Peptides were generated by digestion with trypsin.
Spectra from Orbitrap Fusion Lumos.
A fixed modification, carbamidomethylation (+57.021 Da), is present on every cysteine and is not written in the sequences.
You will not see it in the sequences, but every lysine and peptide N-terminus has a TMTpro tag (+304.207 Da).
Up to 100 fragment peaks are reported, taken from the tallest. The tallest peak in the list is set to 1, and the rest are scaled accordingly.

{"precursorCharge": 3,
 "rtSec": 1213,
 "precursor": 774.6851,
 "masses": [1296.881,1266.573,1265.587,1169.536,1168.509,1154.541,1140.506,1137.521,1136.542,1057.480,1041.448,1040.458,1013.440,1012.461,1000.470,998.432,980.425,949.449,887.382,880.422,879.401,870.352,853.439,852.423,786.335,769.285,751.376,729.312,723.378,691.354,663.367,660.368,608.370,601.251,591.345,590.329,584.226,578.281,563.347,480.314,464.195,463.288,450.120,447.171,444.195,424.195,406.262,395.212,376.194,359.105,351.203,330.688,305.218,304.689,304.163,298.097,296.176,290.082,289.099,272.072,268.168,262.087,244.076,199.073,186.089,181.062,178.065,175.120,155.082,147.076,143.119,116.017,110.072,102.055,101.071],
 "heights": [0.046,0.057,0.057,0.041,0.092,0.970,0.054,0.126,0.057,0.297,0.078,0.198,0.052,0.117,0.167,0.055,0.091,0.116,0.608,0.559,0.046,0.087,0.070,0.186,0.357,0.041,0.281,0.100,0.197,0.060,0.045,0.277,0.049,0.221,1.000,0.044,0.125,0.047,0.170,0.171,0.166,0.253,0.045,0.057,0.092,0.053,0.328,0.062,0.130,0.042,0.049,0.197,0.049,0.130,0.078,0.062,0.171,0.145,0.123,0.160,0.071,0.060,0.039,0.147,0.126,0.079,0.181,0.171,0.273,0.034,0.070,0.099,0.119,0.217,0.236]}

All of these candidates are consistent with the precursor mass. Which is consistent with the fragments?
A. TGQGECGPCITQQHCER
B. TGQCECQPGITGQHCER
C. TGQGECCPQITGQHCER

Option B: TGQCECQPGITGQHCER.

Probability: 0.99
Labelled peaks:
101.071,imm. Q
102.055,imm. E
110.072,imm. H
155.082,int(PG)
175.120,y(1)
186.089,int(GQ)
262.087,int(CE-CO)
268.168,int(PGI)
272.072,int(CE-H2O)
289.099,int(QC)
290.082,int(CE)
298.097,int(HC)
304.163,y(2)
305.218,intact tag
406.262,b(1)
424.195,int(TGQH)
444.195,y(7)++
447.171,y(3)-NH3
463.288,b(2)
464.195,y(3)
563.347,a(3)
584.226,y(4)-NH3
591.345,b(3)
601.251,y(4)
723.378,a(4)
729.312,y(5)
751.376,b(4)
786.335,y(6)
852.423,a(5)
870.352,y(7)-NH3
880.422,b(5)
887.382,y(7)
1000.470,y(8)
1012.461,a(6)
1040.458,b(6)
1057.480,y(9)
1136.542,y(10)-H2O
1137.521,y(10)-NH3
1154.541,y(10)
1168.509,b(7)